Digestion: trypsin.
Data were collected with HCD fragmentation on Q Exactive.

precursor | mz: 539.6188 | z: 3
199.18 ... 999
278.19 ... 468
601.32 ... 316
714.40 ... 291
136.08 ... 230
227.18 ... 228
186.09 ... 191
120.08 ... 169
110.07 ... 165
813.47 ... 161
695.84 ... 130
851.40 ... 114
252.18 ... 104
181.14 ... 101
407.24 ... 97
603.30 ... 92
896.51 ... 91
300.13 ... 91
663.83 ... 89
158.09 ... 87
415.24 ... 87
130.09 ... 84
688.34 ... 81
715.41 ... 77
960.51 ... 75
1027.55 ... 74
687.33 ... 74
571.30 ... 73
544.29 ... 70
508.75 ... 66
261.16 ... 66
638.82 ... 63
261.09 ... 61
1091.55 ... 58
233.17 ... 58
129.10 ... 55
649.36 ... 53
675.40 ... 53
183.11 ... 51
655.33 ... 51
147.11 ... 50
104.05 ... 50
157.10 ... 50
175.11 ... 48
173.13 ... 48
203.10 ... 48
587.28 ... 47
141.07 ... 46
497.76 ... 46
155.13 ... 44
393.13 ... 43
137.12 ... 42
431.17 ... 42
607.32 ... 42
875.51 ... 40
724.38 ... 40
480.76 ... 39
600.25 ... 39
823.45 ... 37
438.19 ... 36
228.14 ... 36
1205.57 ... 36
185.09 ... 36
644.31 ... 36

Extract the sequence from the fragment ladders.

Precursor m/z 539.6188, charge 3+, neutral mass 1615.835 Da.

From the C-terminus, the y series, with water plus one proton (19.018) as its origin:
y1 181.14: +162.12 = R(+6.02)
y2 278.19: +97.05 = P
y3 407.24: +129.05 = E
y4 544.29: +137.05 = H
y5 601.32: +57.03 = G
y6 714.40: +113.08 = L/I
y7 813.47: +99.07 = V
y8 960.51: +147.04 = M(+15.99)
y9 1091.55: +131.04 = M
Interval from the last y ion to the full peptide (MH+): 525.29 = a gap, not read here

So far the sequence reads {525.29}MM(ox)VLGHEPR(+6), with masses in place of the unread parts. Any L could be I.

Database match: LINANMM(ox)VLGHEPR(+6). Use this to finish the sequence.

- LINAN: calculated 525.291, observed 525.29
Its calculated mass is 1615.827 Da, and the precursor gives 1615.835.

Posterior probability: 95%
Identified fragments: 181.14 -> y1 | 278.19 -> y2 | 407.24 -> y3 | 544.29 -> y4 | 601.32 -> y5 | 714.40 -> y6 | 813.47 -> y7 | 960.51 -> y8 | 480.76 -> y8++ | 1091.55 -> y9 | 603.30 -> y10++ | 638.82 -> y11++ | 695.84 -> y12++ | 227.18 -> b2 | 261.16 -> y2-NH3 | 896.51 -> y8-CH4SO | 1027.55 -> y9-CH4SO | 571.30 -> y10-CH4SO++ | 687.33 -> y12-NH3++ | 199.18 -> a2 | 158.09 -> NA-CO internal | 186.09 -> NA internal | 228.14 -> IN internal | 300.13 -> NAN internal | 393.13 -> NMM(ox) internal | 431.17 -> NANM internal | 104.05 -> immonium M | 110.07 -> immonium H